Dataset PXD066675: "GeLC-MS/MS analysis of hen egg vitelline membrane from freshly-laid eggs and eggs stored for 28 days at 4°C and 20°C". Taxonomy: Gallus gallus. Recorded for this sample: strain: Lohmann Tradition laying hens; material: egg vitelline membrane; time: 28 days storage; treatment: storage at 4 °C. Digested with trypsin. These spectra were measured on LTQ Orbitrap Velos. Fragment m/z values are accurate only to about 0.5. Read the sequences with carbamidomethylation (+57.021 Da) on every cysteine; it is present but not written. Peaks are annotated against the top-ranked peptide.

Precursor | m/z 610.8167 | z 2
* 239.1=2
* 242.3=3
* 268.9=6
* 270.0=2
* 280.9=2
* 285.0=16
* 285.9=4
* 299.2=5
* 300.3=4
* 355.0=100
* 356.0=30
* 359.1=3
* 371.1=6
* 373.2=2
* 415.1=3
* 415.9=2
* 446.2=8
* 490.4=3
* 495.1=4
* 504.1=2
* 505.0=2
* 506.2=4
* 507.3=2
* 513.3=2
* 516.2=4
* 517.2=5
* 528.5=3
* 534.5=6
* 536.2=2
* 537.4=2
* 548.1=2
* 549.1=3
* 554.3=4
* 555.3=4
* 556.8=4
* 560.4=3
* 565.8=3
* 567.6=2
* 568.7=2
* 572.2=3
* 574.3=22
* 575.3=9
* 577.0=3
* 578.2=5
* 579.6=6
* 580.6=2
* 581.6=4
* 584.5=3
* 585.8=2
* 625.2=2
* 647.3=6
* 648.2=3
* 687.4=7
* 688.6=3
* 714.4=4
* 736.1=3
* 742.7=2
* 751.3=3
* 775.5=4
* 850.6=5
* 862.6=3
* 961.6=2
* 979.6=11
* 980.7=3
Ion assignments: y3 +PSR = 359.1; y4 +S = 446.2; y6 +GA = 574.3; y9 +EYI = 979.6; b2 +LQ = 242.3; b3 +E = 371.1; b5 +YI = 647.3; b7 +GA = 775.5; b4-H2O = 516.2; a4 = 506.2; y6 iso1 = 575.3; b5 iso1 = 648.2; y9 iso1 = 980.7
First choice: LQEYIGASPSR
Confidence: almost certain, 99%
Not ruled out: none in contention
PTMs: none; Calculated monoisotopic mass: 1219.6197 Da; Precursor error: -0.7 ppm; Matched intensity: 22%; Cleavages seen: 5 of 10; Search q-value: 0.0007; Measured neutral mass: 1219.619 Da